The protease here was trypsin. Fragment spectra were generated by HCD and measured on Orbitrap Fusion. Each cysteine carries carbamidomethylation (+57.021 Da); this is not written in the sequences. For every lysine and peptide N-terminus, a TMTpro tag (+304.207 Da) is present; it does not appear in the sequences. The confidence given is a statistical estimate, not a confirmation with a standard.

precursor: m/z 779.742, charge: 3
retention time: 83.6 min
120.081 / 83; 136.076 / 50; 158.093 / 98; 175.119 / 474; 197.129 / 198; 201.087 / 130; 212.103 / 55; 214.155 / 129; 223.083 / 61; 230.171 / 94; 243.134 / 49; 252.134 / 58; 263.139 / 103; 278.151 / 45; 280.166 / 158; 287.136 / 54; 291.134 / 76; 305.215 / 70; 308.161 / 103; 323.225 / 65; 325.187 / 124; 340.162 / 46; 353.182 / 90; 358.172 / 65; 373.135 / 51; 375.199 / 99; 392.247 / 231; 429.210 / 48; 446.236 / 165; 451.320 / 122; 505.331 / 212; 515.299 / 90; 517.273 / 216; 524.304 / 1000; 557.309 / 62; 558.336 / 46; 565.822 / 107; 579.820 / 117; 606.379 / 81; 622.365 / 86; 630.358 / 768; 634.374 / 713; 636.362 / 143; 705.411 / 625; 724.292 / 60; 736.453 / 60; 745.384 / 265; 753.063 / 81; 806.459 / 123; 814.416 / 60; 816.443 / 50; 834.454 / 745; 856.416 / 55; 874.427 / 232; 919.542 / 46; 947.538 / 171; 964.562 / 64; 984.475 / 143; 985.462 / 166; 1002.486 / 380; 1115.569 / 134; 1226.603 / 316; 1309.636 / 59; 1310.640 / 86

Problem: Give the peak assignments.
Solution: 175.119 is y1+, 375.199 is y3+, 446.236 is y4+, 517.273 is y5+, 630.358 is y6+, 745.384 is y7+, 874.427 is y8+, 1002.486 is y9+, 1115.569 is y10+, 392.247 is b1+, 505.331 is b2+, 634.374 is b3+, 705.411 is b4+, 834.454 is b5+, 947.538 is b6+, 158.093 is y1-NH3+, 287.136 is y2-NH3+, 358.172 is y3-NH3+, 429.210 is y4-NH3+, 856.416 is y8-H2O+, 984.475 is y9-H2O+, 985.462 is y9-NH3+, 1226.603 is y11-NH3+, 816.443 is b5-H2O+, 606.379 is a3+, 806.459 is a5+, 919.542 is a6+, 201.087 is int EA, 243.134 is int LE, 373.135 is int QED, 305.215 is cleaved tag

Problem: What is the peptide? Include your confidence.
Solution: SLEAELM[Oxidation]QLQEDLAAAER
Confidence: 90%